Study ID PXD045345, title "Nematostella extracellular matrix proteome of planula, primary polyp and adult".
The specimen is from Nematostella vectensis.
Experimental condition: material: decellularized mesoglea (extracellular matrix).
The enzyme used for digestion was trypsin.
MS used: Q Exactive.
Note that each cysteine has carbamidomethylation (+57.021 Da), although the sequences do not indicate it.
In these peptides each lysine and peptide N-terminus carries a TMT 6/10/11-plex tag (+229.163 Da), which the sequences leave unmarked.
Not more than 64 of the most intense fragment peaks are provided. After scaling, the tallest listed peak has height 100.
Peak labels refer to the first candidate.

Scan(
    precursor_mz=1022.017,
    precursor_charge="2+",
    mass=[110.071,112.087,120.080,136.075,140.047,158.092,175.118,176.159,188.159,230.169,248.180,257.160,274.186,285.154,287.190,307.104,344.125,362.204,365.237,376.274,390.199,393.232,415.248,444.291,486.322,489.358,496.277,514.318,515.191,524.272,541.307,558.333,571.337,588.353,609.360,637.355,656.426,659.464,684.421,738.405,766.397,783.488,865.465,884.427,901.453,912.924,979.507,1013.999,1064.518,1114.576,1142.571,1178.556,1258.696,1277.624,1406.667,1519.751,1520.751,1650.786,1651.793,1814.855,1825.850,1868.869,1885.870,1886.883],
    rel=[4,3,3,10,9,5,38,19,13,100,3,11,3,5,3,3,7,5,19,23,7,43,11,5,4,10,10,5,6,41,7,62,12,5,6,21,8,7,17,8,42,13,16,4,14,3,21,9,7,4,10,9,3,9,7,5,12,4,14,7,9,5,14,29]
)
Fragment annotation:
ion	m/z
R-NH3 immonium	112.087
Y immonium	136.075
y1-NH3	158.092
y1	175.118
intact tag	230.169
y2-NH3	257.160
y2	274.186
int. NGI	285.154
int. PMD	344.125
a1	365.237
b1	393.232
y4	444.291
a2	496.277
int. PMDNG	515.191
b2	524.272
y5-NH3	541.307
y5	558.333
a3	609.360
b3	637.355
a4	738.405
b4	766.397
b5	865.465
y8-NH3	884.427
y8	901.453
b6	979.507
y9	1064.518
a7	1114.576
b7	1142.571
y10	1178.556
y11	1277.624
y12	1406.667
y13	1519.751
y14	1650.786
Call: YMLEVNYPMDNGIVR, high
Mods: only the fixed ones; Molecular formula: C88[13C]4H144N21[15N]O26S2; Cleavages seen: 11 of 14; Protein match: Uncharacterized protein (NEMVEDRAFT_v1g186733, A7S7W1); Position in protein: 66-80; Precursor neutral mass: 2042.019 Da; Residues whose order the peaks leave open: P8-D10, G12-I13